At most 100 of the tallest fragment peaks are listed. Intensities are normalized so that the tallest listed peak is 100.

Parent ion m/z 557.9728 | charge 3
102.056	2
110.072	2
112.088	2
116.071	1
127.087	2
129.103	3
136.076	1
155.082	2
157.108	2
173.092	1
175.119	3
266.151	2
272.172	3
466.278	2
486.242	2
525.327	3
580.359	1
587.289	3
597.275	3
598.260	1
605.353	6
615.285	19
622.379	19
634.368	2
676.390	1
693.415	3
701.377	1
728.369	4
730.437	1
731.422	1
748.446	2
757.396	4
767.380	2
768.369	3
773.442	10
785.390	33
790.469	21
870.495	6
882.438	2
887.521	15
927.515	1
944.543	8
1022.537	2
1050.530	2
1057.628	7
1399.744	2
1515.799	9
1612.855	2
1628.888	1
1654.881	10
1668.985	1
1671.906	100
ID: RGGGGTELGPPAPPRPR, 99%
Modifications: none
Formula: C71H118N26O21
Theoretical neutral mass: 1670.8965 Da
Precursor mass error: +0.1 ppm
Explained intensity: 90%
Backbone bonds with an ion: 12 of 16
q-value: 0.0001
Organism: Homo sapiens
Peak identities:
| m/z | ion |
|---|---|
| 175.12 | y1 |
| 272.17 | y2 |
| 525.33 | y4 |
| 622.38 | y5 |
| 693.42 | y6 |
| 790.47 | y7 |
| 887.52 | y8 |
| 944.54 | y9 |
| 1057.63 | y10 |
| 701.38 | y14++ |
| 1515.80 | y16 |
| 486.24 | b6 |
| 615.29 | b7 |
| 728.37 | b8 |
| 785.39 | b9 |
| 882.44 | b10 |
| 1050.53 | b12 |
| 157.11 | y1-H2O |
| 605.35 | y5-NH3 |
| 676.39 | y6-NH3 |
| 773.44 | y7-NH3 |
| 870.50 | y8-NH3 |
| 927.52 | y9-NH3 |
| 597.28 | b7-H2O |
| 598.26 | b7-NH3 |
| 767.38 | b9-H2O |
| 768.37 | b9-NH3 |
| 587.29 | a7 |
| 757.40 | a9 |
| 1022.54 | a12 |
| 1671.91 | parent |
| 127.09 | internal GP-CO |
| 155.08 | internal GP |
| 266.15 | internal PPA |
| 102.06 | imm(E) |
| 112.09 | imm(R-NH3) |

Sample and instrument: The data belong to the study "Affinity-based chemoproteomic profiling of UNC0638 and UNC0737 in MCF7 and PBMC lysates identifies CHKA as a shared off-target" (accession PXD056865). Organism of origin: Homo sapiens. The protein sample was treated with trypsin for digestion. Instrument | Q Exactive. These are deconvoluted peaks, so an ion of higher charge, the precursor included, can appear at its 1+ m/z.